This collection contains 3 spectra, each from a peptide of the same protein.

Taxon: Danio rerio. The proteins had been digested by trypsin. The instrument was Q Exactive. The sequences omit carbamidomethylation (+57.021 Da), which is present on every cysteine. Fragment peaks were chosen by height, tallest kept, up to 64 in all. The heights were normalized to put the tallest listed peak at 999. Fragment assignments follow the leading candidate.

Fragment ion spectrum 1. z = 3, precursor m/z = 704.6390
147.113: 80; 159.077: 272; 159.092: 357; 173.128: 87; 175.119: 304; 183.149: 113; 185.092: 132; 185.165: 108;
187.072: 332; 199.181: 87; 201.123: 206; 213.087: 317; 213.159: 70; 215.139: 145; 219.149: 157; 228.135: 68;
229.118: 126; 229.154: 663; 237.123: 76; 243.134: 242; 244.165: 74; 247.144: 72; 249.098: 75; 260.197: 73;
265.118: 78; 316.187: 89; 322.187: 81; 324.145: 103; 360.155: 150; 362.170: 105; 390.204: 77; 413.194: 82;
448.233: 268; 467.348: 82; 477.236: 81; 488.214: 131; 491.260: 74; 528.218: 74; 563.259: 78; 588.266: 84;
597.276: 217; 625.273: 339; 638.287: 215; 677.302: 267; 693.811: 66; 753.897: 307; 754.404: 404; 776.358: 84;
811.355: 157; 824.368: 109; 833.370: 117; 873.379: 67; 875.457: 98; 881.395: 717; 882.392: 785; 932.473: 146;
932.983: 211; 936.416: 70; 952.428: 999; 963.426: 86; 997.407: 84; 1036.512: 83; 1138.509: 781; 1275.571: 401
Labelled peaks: 159.08 = a2; 159.09 = immonium W; 175.12 = y1; 185.09 = PD-CO internal; 187.07 = b2; 213.09 = PD internal; 324.15 = HW internal; 360.16 = PDF internal; 413.19 = FQH internal; 448.23 = y3; 488.21 = PDFQ internal; 528.22 = DFQH internal; 563.26 = y4; 588.27 = y14+++; 625.27 = PDFQH internal; 638.29 = y10++; 677.30 = y5; 693.81 = y11-NH3++; 811.36 = PDFQHW internal; 824.37 = y6; 833.37 = y13++; 873.38 = y14-NH3++; 881.40 = y7; 882.39 = y7 13C; 952.43 = y8; 963.43 = y15++; 1138.51 = y9; 1275.57 = y10
Call: GEYPDFQHWAGFNDCIR
Assignment confidence: confident, 99%

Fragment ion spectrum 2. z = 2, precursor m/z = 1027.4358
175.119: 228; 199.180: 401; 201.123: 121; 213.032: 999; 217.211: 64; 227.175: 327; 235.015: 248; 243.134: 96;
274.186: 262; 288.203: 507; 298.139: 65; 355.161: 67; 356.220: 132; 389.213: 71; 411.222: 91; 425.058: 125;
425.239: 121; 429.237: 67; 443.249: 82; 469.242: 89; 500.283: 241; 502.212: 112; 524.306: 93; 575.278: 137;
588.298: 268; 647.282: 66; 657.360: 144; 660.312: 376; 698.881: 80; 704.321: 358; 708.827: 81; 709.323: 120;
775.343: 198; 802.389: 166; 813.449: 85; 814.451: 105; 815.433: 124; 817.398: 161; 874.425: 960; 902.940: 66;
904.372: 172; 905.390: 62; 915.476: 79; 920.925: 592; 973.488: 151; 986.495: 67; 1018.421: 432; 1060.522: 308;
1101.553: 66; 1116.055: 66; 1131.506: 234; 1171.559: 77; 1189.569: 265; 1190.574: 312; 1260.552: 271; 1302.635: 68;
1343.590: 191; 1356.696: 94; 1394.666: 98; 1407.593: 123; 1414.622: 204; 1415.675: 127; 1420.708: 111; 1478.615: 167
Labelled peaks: 175.12 = y1; 288.20 = y2; 500.28 = y4; 647.28 = b7; 660.31 = y5; 775.34 = y6; 904.37 = y7; 1018.42 = y8; 1131.51 = y9; 1260.55 = y10; 1343.59 = y11-CH4SO; 1407.59 = y11; 1414.62 = y12-CH4SO; 1478.62 = y12
Call: ADFGGQAM(ox)ELNEDCPDLR
Assignment confidence: confident, 99%

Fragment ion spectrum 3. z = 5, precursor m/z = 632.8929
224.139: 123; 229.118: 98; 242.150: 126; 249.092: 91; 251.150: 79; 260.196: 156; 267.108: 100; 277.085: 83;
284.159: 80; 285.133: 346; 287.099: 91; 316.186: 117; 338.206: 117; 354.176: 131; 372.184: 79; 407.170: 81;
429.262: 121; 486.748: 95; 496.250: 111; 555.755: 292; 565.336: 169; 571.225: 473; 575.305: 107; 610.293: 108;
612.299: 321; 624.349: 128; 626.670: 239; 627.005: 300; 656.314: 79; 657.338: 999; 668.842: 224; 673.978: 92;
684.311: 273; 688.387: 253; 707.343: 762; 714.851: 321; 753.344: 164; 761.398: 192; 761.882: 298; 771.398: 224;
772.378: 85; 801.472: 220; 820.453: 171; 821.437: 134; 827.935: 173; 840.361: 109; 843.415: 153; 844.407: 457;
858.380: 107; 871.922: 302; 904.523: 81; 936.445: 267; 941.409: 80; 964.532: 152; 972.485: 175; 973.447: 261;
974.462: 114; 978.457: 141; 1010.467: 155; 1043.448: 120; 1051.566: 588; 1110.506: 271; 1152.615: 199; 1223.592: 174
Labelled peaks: 229.12 = DI internal; 249.09 = M(ox)E-CO internal; 251.15 = LH internal; 267.11 = HE internal; 277.09 = M(ox)E internal; 285.13 = b2; 287.10 = NGD internal; 354.18 = y6++; 372.18 = SANV internal; 407.17 = GYW internal; 496.25 = y4; 555.76 = y9++; 571.23 = b5; 610.29 = y5; 612.30 = y10++; 656.31 = a6; 668.84 = y11++; 684.31 = b6; 707.34 = y6; 761.88 = y12++; 840.36 = b8-H2O; 843.42 = y13++; 844.41 = y7; 858.38 = b8; 871.92 = y14++; 936.45 = y15++; 973.45 = y8; 1043.45 = b10; 1110.51 = y9; 1223.59 = y10
Call: FHNGDISSANVM(ox)EGYWILHEHPNYTGR
Assignment confidence: confident, 99%

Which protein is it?
Crygmx protein (crygmx, Q5XTN0).

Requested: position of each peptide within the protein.
GEYPDFQHWAGFNDCIR (61-77), ADFGGQAMELNEDCPDLR (97-114), FHNGDISSANVMEGYWILHEHPNYTGR (117-143).

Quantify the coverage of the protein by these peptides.
35% coverage, from 62 of 175 residues.